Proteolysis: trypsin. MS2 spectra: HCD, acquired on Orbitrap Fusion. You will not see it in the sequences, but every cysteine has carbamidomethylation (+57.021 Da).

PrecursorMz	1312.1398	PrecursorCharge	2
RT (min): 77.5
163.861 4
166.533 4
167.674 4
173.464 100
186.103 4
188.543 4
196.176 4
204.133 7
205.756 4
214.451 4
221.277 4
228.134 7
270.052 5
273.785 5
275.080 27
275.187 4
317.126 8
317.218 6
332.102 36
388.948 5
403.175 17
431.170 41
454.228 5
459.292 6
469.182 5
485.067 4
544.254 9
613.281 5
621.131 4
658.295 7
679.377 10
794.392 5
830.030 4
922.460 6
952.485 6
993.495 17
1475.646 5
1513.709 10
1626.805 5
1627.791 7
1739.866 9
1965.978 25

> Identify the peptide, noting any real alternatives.
#1 NCGVINPELIDEYIAQDGYAALGK: 99%

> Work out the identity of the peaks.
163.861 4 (none)
166.533 4 (none)
167.674 4 (none)
173.464 100 (none)
186.103 4 (none)
188.543 4 (none)
196.176 4 (none)
204.133 7 (y2)
205.756 4 (none)
214.451 4 (none)
221.277 4 (none)
228.134 7 (IN internal)
270.052 5 (none)
273.785 5 (none)
275.080 27 (b2)
275.187 4 (none)
317.126 8 (CGV internal)
317.218 6 (y3)
332.102 36 (b3)
388.948 5 (none)
403.175 17 (a4)
431.170 41 (b4)
454.228 5 (INPE internal)
459.292 6 (y5)
469.182 5 (none)
485.067 4 (none)
544.254 9 (b5)
613.281 5 (none)
621.131 4 (none)
658.295 7 (b6)
679.377 10 (y7)
794.392 5 (none)
830.030 4 (none)
922.460 6 (y9)
952.485 6 (none)
993.495 17 (y10)
1475.646 5 (none)
1513.709 10 (y14)
1626.805 5 (y15)
1627.791 7 (none)
1739.866 9 (y16)
1965.978 25 (y18)

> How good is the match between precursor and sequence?
The calculated m/z is 1312.1391, so the error is +0.6 ppm.

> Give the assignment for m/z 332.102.
Ion b3 is the peak at m/z 332.102: the first 3 residues (NCG), charge 1+.

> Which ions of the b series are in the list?
b2, b3, b4, b5 and b6.

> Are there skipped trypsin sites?
No missed sites.